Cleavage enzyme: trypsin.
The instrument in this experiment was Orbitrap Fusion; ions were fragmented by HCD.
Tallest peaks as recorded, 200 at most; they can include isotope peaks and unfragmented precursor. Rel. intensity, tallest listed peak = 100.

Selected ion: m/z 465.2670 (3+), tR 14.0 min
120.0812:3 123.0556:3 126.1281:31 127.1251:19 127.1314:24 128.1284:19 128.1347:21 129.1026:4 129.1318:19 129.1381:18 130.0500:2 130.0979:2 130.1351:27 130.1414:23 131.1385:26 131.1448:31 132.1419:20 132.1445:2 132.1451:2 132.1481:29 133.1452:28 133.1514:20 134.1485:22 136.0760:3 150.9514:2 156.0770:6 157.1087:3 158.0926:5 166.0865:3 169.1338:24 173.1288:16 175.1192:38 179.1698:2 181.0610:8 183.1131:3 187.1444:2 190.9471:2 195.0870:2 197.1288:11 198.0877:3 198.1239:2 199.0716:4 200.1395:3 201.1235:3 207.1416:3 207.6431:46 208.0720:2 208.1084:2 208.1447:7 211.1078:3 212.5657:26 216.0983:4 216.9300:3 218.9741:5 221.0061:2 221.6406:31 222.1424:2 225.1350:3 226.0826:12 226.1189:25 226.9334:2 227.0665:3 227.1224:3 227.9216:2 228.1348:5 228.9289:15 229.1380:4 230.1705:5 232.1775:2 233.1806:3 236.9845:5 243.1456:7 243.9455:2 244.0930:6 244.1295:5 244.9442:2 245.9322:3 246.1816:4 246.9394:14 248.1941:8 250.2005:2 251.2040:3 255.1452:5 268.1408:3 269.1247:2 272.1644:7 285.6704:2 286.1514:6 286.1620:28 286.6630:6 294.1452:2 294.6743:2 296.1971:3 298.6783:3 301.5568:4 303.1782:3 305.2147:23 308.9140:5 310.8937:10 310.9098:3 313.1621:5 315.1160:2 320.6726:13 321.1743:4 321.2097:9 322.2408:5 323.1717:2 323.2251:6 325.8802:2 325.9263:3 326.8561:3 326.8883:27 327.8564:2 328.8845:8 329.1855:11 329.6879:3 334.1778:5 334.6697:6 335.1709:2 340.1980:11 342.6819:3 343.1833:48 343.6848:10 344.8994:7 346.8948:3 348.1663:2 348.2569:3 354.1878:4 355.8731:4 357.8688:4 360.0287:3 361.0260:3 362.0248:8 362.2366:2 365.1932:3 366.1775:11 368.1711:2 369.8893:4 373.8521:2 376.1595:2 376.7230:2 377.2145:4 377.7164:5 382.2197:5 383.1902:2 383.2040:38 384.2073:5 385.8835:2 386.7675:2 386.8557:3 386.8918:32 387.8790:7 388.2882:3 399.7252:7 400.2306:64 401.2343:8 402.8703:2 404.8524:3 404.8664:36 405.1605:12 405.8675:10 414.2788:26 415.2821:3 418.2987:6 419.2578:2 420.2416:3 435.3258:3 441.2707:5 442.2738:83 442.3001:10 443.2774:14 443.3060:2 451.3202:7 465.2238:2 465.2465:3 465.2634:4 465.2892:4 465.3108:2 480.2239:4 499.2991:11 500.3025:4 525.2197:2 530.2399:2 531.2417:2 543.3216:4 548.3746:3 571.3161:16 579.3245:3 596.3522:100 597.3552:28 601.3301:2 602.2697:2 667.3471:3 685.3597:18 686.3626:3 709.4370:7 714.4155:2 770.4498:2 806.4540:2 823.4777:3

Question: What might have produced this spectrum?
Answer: (+304.21)-HGPLDPVAQR
Probability correct: 85%
Close rivals: n/a

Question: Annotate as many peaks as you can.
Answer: 175.1192 = y1, 303.1782 = y2, 285.6704 = y5++, 685.3597 = y6, 343.1833 = y6++, 399.7252 = y7++, 442.2738 = b1, 221.6406 = b1++, 499.2991 = b2, 596.3522 = b3, 298.6783 = b3++, 709.4370 = b4, 157.1087 = y1-H2O, 158.0926 = y1-NH3, 286.1514 = y2-NH3, 667.3471 = y6-H2O, 334.1778 = y6-H2O++, 334.6697 = y6-NH3++, 806.4540 = b5-H2O, 601.3301 = b9-H2O++, 414.2788 = a1, 383.1902 = int GPLD, 305.2147 = whole tag, 126.1281 = tag reporter, 127.1251 = tag reporter, 127.1314 = tag reporter, 128.1284 = tag reporter, 128.1347 = tag reporter, 129.1318 = tag reporter, 129.1381 = tag reporter, 130.1351 = tag reporter, 130.1414 = tag reporter, 131.1385 = tag reporter, 131.1448 = tag reporter, 132.1419 = tag reporter, 132.1445 = tag reporter, 132.1451 = tag reporter, 132.1481 = tag reporter, 133.1452 = tag reporter, 133.1514 = tag reporter, 134.1485 = tag reporter, 222.1424 = b1++ M+1, 335.1709 = y6-NH3++ M+1, 343.6848 = y6++ M+1, 415.2821 = a1 M+1, 443.2774 = b1 M+1, 500.3025 = b2 M+1, 597.3552 = b3 M+1, 686.3626 = y6 M+1